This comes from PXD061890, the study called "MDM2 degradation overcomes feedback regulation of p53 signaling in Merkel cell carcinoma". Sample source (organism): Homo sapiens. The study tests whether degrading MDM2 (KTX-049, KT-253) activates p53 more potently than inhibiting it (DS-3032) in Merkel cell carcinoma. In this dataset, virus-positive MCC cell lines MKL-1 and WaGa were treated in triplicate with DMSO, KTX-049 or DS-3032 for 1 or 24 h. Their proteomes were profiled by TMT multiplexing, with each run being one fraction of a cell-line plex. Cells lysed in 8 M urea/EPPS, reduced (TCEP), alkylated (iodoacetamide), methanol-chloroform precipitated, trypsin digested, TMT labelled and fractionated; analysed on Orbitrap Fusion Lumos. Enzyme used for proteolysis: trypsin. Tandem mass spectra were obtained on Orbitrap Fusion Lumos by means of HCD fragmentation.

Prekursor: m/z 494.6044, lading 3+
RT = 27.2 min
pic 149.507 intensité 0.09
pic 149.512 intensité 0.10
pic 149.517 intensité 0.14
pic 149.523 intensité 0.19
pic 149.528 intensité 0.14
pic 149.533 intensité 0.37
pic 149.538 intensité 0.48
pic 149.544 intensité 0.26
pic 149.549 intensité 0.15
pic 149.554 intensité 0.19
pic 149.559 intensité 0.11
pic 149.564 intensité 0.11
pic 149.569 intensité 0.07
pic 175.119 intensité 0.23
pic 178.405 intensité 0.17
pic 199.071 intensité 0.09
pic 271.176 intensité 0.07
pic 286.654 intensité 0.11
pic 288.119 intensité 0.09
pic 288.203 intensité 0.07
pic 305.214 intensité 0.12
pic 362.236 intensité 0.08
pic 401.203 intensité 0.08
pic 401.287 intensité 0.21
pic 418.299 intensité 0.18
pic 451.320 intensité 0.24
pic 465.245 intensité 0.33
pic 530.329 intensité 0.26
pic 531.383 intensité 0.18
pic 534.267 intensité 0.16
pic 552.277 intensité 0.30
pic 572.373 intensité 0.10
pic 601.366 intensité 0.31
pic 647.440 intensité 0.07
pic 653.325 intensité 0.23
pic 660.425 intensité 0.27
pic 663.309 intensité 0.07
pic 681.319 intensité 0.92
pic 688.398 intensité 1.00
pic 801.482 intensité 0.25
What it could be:
- [TMTpro]-C[Carbamidomethyl]SEISAELIR (99%)
Molecular formula: C56[13C]7H109N15[15N]2O21S
Theoretical neutral mass: 1480.7880 Da
Matched intensity: 55%
Source protein: Conserved oligomeric Golgi complex subunit 4 (COG4, Q9H9E3)
Protein positions: 25-34
Protein's organism: Homo sapiens
Precursor neutral mass: 1480.791 Da
Fragment assignments: y1 = 175.119, y2-NH3 = 271.176, internal SAE = 288.119, y2 = 288.203, whole tag = 305.214, internal EISA = 401.203, y3 = 401.287, b1 = 465.245, y4 = 530.329, b2-H2O = 534.267, b2 = 552.277, y5 = 601.366, a3 = 653.325, b3-H2O = 663.309, b3 = 681.319, y6 = 688.398, y7 = 801.482